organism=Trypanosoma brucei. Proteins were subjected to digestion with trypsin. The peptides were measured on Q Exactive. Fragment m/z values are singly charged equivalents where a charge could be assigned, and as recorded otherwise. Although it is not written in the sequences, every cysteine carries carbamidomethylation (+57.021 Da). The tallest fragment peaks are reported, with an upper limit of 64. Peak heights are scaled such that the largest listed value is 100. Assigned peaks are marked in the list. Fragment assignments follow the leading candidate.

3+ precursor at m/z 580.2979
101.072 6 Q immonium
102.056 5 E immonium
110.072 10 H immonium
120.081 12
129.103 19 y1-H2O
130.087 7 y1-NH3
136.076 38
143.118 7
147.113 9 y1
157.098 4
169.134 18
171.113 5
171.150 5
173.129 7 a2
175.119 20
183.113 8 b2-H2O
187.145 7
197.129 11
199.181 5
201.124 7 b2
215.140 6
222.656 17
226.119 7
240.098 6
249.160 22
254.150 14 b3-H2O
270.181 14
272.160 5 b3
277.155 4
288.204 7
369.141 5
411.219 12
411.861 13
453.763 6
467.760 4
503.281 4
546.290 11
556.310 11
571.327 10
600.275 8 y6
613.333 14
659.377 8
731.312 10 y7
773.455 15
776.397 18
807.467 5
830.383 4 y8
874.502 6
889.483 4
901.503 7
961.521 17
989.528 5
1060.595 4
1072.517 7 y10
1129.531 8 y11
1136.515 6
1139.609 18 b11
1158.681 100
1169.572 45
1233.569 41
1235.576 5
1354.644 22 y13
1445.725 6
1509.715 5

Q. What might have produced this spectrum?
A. LSALPQGELVMSGDGHK [near certain, 99%]

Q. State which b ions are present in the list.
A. b2, b3 and b11.

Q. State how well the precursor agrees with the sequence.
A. Calculated m/z 580.2979 implies an error of -0.1 ppm.